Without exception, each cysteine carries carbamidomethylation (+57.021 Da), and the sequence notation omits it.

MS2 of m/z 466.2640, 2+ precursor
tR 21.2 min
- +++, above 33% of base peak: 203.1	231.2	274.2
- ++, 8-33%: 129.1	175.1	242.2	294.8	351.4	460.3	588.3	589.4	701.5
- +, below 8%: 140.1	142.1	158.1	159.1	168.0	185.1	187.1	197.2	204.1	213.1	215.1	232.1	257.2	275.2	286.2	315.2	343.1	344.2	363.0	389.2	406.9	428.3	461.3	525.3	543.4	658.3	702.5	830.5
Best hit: TELKADVR
How sure: 99%
Alternatives: none in contention
Calculated monoisotopic mass: 930.5134 Da; Share of listed intensity explained: 76%; Cleavages seen: 7 of 7; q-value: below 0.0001; From protein: Adenosylhomocysteinase (ahcY, A4ZHR8); Species: Mycolicibacterium smegmatis; Order taken from the database: none
Ions assigned:
175.1	y1
274.2	y2
389.2	y3
460.3	y4
588.3	y5
294.8	y5 2+
701.5	y6
351.4	y6 2+
830.5	y7
231.2	b2
344.2	b3
543.4	b5
658.3	b6
158.1	y1-NH3
257.2	y2-NH3
213.1	b2-H2O
525.3	b5-H2O
203.1	a2
461.3	y4 isotope
589.4	y5 isotope
702.5	y6 isotope

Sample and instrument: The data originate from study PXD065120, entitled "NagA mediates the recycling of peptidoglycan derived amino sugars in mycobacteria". Species sampled: Mycolicibacterium smegmatis. The sample: material: whole cells; medium: Middlebrook 7H9; time: mid-exponential phase (OD600 0.8); genotype: nagA deletion mutant. The proteins had been digested by trypsin. Data acquired on Orbitrap Fusion. The fragment scans are low resolution (about ±0.5 m/z).